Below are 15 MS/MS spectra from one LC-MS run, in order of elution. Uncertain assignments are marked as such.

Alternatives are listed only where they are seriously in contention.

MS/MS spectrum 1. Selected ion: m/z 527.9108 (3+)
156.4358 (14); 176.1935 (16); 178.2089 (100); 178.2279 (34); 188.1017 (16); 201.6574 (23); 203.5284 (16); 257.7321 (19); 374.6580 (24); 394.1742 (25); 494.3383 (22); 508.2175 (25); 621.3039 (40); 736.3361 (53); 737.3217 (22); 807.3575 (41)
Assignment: QESTSK[+114.0429]ADLNC[+57.0215]SK (90%)
Explained intensity: 37% | From protein: ORC ubiquitin ligase 1 (OBI1, Q5W0B1) | Protein's organism: Homo sapiens | Stretches of unproven order: Q1-K6, C11-K13
Matched peaks: y6 (736.34); y7 (807.36); y5 (621.30); y4 (508.22); y3 (394.17)

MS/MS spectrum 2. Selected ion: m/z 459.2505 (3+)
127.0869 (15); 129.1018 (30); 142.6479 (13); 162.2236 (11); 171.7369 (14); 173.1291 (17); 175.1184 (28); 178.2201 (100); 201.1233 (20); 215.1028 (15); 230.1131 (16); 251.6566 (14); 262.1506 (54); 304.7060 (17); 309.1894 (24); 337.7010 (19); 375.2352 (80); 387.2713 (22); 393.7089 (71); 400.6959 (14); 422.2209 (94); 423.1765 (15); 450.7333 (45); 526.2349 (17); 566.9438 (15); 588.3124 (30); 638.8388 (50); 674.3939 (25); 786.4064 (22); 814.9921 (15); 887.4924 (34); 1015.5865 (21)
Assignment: VTC[+57.0215]KEEK[+114.0429]VLR (98%)
Explained intensity: 23% | From protein: DNA mismatch repair protein Msh2 (MSH2, P43246) | Protein's organism: Homo sapiens | Stretches of unproven order: E5-K7, V8-L9
Matched peaks: y9++ (638.84); y6 (887.49); y8++ (588.31); y1 (175.12); y3 (387.27); y7 (1015.59); b2 (201.12); a2 (173.13)

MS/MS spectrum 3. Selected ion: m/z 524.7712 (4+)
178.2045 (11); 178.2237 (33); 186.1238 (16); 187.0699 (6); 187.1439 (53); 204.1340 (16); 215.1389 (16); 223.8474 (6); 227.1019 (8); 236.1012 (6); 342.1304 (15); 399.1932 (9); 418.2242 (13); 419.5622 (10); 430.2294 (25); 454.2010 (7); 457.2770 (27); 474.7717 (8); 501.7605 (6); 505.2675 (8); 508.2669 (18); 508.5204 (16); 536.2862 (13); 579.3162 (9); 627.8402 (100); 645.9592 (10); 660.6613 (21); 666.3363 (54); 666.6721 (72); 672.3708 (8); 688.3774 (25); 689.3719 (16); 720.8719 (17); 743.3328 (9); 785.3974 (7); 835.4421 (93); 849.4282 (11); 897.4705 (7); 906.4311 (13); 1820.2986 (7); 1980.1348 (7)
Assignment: VGKNEQGEPEDLKK[+114.0429]PEGK (90%); VGKNEQGEPEDLK[+114.0429]KPEGK (5%)
Same sequence; the site is what is uncertain.
Explained intensity: 46% | From protein: E3 ubiquitin-protein ligase RNF213 (RNF213, Q63HN8) | Protein's organism: Homo sapiens | Stretches of unproven order: G2-K3, E5-Q6, G7-E8, E10-D11, L12-K13, P15-E16, G17-K18
Matched peaks for the first candidate: y10++ (627.84); y17+++ isotope (666.67); y17+++ (666.34); y7++ (457.28); y4 (430.23); y12++ (720.87); y2 (204.13); y2-H2O (186.12); internal-PED (342.13); y15++ (906.43); y14++ (849.43); y9++ (579.32); y5 (672.37)

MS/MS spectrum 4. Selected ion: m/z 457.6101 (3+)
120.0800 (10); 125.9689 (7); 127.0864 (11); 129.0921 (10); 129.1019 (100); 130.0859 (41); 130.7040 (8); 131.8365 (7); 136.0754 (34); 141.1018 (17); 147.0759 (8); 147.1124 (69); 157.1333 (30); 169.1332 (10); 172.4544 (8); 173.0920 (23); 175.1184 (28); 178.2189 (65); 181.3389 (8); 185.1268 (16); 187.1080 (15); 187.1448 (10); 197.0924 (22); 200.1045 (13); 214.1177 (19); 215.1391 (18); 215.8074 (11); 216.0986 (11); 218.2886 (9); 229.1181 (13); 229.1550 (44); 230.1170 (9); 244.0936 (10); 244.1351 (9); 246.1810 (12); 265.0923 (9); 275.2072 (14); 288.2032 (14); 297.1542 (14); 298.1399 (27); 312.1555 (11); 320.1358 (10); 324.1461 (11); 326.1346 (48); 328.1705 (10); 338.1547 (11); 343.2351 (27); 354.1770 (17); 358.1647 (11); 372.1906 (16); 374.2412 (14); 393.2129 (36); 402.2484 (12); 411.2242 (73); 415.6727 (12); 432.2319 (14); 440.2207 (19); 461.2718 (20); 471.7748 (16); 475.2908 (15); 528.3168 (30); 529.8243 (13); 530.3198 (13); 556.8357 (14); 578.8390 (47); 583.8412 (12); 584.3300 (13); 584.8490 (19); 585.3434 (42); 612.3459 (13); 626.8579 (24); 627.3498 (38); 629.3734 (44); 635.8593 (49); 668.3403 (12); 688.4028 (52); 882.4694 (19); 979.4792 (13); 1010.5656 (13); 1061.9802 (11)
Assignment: LAQKK[+114.0429]PFTPVK (60%); LAQK[+114.0429]KPFTPVK (35%)
Same sequence; the site is what is uncertain.
From protein: Phenylalanine--tRNA ligase alpha subunit (FARSA, Q9Y285) | Protein's organism: Homo sapiens
Matched peaks for the first candidate: y1-H2O (129.10); y1 (147.11); y6 (688.40); y10++ (629.37); y2-NH3 (229.16); y9-NH3++ (585.34); y1-NH3 (130.09); a2 (157.13); y3 (343.24); y9-H2O++ (584.85); b2 (185.13); b8-H2O (1010.57); y8++ (529.82); y2 (246.18); immonium F (120.08)

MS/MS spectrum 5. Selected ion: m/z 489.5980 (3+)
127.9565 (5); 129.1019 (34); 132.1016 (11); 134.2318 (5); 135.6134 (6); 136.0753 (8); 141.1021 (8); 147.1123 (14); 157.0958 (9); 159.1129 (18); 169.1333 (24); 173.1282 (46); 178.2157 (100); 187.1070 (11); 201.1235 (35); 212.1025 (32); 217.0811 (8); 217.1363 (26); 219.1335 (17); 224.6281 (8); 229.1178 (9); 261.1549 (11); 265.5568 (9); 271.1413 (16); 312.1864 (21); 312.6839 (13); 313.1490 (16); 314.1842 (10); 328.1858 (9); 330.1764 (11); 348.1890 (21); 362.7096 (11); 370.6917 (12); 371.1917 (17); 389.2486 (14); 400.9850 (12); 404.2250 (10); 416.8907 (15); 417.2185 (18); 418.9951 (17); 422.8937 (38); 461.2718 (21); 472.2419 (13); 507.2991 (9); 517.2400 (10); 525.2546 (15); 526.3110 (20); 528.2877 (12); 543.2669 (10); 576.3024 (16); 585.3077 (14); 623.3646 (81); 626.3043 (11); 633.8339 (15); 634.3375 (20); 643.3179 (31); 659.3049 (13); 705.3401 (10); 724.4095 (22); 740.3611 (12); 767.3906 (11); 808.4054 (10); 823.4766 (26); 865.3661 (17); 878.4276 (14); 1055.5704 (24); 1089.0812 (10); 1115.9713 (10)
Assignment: LSPNTMVTPHK[+114.0429]K (98%)
Explained intensity: 40% | From protein: Josephin-1 (JOSD1, Q15040) | Protein's organism: Homo sapiens | Stretches of unproven order: L1-S2, T5-M6
Matched peaks: y4 (623.36); a2 (173.13); y10+++ (422.89); b2 (201.12); y1-H2O (129.10); y6 (823.48); y8 (1055.57); y5 (724.41); y4++ (312.19); y3 (526.31); y10++ isotope (634.34); y9-H2O++ (576.30); internal-PNT (313.15); y10++ (633.83); y2 (389.25); y1 (147.11); y9++ (585.31); y8++ (528.29); b6-H2O (626.30); y5++ (362.71)

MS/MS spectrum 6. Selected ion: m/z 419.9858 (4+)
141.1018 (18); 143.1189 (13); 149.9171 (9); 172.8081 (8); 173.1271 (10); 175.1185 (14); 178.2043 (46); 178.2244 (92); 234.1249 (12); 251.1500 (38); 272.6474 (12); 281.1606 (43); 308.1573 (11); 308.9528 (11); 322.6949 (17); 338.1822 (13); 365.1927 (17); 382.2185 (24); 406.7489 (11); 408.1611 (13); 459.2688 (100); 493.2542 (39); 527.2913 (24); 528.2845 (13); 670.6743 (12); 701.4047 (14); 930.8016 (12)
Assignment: LHNQLQELK[+114.0429]GNIR (99%)
Explained intensity: 38% | From protein: Kinesin-like protein KIFC1 (KIFC1, Q9BW19) | Protein's organism: Homo sapiens | Stretches of unproven order: L1-H2, L5-L8, G10-I12
Matched peaks: y4 (459.27); b4 (493.25); b2 (251.15); y8-H2O++ (527.29); b3 (365.19); y5 (701.40); y1 (175.12)

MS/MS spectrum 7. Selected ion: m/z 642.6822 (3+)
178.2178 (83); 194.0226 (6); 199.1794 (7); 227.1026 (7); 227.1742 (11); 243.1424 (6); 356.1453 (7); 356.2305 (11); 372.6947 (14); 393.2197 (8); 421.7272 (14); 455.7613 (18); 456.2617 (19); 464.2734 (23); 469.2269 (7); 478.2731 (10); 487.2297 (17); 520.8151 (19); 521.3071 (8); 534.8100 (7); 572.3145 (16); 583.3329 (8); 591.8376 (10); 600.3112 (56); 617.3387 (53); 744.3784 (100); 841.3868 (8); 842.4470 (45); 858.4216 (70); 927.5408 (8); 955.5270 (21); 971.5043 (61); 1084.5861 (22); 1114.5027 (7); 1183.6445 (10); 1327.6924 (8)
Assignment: RDQSLK[+114.0429]ILNPEEIEK (90%)
Explained intensity: 66% | From protein: Proteasome subunit alpha type-7 (PSMA7, O14818) | Protein's organism: Homo sapiens | Stretches of unproven order: R1-S4, P10-K15
Matched peaks: y6 (744.38); y7 (858.42); y8 (971.50); b5 (600.31); b6 (842.45); y9 (1084.59); b7 (955.53); b4 (487.23); a5 (572.31); b6++ (421.73); y6++ (372.69); internal-IL (227.17); internal-LK[+114.0429] (356.23); b9++ (591.84); b7++ (478.27); y7-NH3 (841.39); a7 (927.54); internal-PE (227.10); b8++ (534.81); internal-PEE (356.15); internal-PEEI (469.23); internal-IL-CO (199.18)

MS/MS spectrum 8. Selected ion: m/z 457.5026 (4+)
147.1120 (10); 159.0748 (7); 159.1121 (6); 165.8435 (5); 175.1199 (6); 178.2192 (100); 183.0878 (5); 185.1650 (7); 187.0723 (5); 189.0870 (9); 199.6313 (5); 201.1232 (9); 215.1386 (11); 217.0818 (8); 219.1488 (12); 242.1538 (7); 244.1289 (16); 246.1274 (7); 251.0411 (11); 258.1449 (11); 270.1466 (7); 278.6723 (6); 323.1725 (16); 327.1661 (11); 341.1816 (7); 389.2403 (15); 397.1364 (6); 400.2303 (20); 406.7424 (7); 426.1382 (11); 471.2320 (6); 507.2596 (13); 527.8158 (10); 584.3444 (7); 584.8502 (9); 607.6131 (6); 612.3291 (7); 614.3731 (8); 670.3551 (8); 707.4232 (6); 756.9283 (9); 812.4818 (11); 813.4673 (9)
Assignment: DTVAC[+57.0215]ILK[+114.0429]GLNKPQR (85%); other (15%)
Explained intensity: 18% | From protein: DNA replication ATP-dependent helicase/nuclease DNA2 (DNA2, P51530) | Protein's organism: Homo sapiens | Stretches of unproven order: D1-T2, V3-I6, G9-K12, P13-Q14
Matched peaks: y3 (400.23); y7 (812.48); y8++ (527.82); a2 (189.09); y9++ isotope (584.85); b2 (217.08); y9++ (584.34); y7++ (406.74); y1 (175.12)

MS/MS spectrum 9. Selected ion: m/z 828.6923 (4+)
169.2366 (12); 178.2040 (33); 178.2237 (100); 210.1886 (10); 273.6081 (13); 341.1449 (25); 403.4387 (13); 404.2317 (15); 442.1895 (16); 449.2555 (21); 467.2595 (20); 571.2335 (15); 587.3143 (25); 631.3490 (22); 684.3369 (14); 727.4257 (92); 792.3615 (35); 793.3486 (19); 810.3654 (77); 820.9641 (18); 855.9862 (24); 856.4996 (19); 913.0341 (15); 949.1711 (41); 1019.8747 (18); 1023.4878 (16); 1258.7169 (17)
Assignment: AGAGPLPSSESK[+114.0429]YEIASVPVSLQTLKPVTDR (60%); other (40%)
Matched peaks: y13++ (727.43); y25+++ (949.17); y5 (587.31); y16++ (855.99); b6-H2O (449.26); b6 (467.26)

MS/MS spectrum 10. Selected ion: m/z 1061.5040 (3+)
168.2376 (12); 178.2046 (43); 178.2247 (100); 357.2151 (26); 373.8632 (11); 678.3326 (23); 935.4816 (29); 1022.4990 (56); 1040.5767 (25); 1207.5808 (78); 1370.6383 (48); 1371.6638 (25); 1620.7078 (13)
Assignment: KVEPWK[+114.0429]EQFFESYYGQSSGLSLEDSK (85%); other (15%)
Explained intensity: 56% | From protein: Putative Polycomb group protein ASXL2 (ASXL2, Q76L83) | Protein's organism: Homo sapiens | Stretches of unproven order: K1-E3, P4-E11, S12-Y13, G15-Q16, S18-L20, S21-K26
Matched peaks: y12 (1207.58); y10 (1022.50); y13 (1370.64); y9 (935.48); b3 (357.22); y6 (678.33); y15 (1620.71)

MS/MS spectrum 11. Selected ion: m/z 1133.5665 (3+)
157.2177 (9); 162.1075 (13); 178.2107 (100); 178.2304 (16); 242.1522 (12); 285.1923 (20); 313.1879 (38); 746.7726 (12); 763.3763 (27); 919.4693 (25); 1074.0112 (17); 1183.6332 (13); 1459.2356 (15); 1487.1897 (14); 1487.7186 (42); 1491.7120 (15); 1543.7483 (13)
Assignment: IAGAIGPC[+57.0215]VSLNVK[+114.0429]GPC[+57.0215]VSENELGVGGTSQWK (60%); other (40%)
Matched peaks: b4 (313.19); y7 (763.38); y9 (919.47); a4 (285.19); y19++ (1074.01); y14 (1491.71); y27++ (1487.19); y28++ (1543.75); b3 (242.15)

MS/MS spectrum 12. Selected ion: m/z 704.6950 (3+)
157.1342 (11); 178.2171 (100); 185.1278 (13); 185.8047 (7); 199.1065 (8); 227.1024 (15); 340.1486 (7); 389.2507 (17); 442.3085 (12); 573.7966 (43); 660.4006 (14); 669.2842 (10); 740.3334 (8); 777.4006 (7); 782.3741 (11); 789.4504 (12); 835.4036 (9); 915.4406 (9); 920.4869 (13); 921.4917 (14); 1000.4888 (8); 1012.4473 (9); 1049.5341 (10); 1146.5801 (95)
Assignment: LASFYEAAIPEMESAIK[+114.0429]K (90%)
Explained intensity: 61% | From protein: Activating signal cointegrator 1 complex subunit 2 (ASCC2, Q9H1I8) | Protein's organism: Homo sapiens | Stretches of unproven order: L1-A2, S3-A7, A8-I9, S14-I16, K17-K18
Matched peaks: y9 (1146.58); y9++ (573.80); y2 (389.25); internal-PE (227.10); y5 (660.40); y7 isotope (921.49); b2 (185.13); y7 (920.49); y6 (789.45); a2 (157.13); b7 (782.37); y8 (1049.53); b8-H2O (835.40); internal-PE-CO (199.11)

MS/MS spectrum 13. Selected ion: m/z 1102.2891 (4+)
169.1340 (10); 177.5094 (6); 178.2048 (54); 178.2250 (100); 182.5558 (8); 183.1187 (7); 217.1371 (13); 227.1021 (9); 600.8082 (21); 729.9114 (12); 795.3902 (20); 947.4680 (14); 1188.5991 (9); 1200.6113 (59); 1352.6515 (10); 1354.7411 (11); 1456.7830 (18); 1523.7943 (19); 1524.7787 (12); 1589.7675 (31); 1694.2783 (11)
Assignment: IMQDFESDTFFPEIDLEKYK[+114.0429]LLPEYPGVLSDVQEEK (30%); IMQDFESDTFFPEIDLEK[+114.0429]YKLLPEYPGVLSDVQEEK (30%); other (40%)
Same sequence; the site is what is uncertain.
Matched peaks for the first candidate: y11 (1200.61); y14 (1589.77); y11++ (600.81); y14++ (795.39); y8 (947.47); a2 (217.14); b21++ (1352.65)

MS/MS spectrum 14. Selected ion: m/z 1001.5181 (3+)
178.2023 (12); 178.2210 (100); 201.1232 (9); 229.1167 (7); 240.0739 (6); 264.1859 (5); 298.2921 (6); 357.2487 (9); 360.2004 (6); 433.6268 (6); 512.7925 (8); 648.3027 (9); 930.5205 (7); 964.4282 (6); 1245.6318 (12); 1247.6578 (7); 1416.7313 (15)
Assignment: DLQQYVSVVVLDEVGLAEDSPK[+114.0429]M[+15.9949]PLK (60%); other (40%)
Matched peaks: y10 (1245.63); y3 (357.25); a2 (201.12); b5 (648.30); y7 (930.52); b2 (229.12)

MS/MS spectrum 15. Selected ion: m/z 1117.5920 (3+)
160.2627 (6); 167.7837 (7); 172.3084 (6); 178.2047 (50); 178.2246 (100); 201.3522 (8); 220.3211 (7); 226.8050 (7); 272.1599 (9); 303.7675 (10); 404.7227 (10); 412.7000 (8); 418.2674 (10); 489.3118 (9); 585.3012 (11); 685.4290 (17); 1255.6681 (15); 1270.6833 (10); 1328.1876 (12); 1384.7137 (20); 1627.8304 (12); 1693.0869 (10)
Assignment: SALANQIDWTEIGLIVK[+114.0429]EAQAQGDPVASAIK (60%); other (40%)
Matched peaks: y14 (1384.71); y7 (685.43); y13 (1255.67); b6 (585.30); y4 (418.27); b3 (272.16)

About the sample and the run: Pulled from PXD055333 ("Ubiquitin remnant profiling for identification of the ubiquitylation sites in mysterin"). The sample was taken from Homo sapiens. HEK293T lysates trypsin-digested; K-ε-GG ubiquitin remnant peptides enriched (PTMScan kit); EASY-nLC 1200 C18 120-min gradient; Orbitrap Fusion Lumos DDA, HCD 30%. Sample conditions: strain: HEK293T; material: cells; genotype: mysterin wild type overexpression; extract: K-ε-GG ubiquitin remnant peptide enrichment. Digest: trypsin. Which instrument and fragmentation? Orbitrap Fusion Lumos and HCD.